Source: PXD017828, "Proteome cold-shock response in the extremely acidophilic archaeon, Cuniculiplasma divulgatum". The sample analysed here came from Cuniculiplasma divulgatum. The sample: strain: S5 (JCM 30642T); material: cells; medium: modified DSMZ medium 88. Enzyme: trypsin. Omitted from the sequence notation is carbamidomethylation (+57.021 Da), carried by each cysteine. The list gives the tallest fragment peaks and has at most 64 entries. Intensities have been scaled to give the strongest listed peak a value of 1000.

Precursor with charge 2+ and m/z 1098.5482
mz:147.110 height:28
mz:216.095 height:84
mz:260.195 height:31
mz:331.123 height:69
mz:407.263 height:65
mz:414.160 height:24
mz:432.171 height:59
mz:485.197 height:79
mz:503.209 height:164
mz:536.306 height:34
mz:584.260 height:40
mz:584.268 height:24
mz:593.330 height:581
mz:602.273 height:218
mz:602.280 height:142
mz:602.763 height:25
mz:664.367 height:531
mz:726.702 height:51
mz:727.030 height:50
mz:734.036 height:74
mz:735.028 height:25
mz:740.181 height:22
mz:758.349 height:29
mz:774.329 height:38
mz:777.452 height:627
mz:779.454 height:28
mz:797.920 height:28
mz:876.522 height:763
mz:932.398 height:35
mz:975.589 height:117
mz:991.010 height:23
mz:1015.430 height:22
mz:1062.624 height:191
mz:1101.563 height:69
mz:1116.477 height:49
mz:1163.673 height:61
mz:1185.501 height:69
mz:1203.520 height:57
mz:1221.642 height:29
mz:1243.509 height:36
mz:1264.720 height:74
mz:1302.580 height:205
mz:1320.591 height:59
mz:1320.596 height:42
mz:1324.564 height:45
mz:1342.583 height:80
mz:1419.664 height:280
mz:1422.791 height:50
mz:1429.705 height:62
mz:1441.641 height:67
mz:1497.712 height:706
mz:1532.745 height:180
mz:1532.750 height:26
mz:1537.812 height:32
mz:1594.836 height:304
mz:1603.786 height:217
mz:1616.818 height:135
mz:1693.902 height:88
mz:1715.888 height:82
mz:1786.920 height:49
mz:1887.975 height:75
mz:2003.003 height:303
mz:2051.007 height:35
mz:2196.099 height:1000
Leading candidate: SQDTAVGDGTTTSVVLAGEFLK
Estimated probability: 99%
Intensity explained: 72% | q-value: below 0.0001 | From protein: Thermosome subunit alpha (CPM_1359, A0A1N5VEY8) | Location: 87-108 | Neutral mass: 2195.082 Da
Peak annotations:
2196.099,parent
876.522,y8
777.452,y7
593.330,y5
664.367,y6
1594.836,y16
1419.664,b15
1603.786,b17
1302.580,b14-H2O
1062.624,y10
1532.745,b16
503.209,b5
602.280,b6
975.589,y9
1693.902,y17
216.095,b2
485.197,b5-H2O
1264.720,y12
331.123,b3
407.263,y3
1163.673,y11
1320.591,b14
432.171,b4
1203.520,b13-H2O
1422.791,y14
1116.477,b12-H2O
774.329,b8
932.398,b10
536.306,y4
1537.812,y15
260.195,y2
797.920,y16++
584.268,b6-H2O
414.160,b4-H2O
991.010,y20++
1015.430,b11-H2O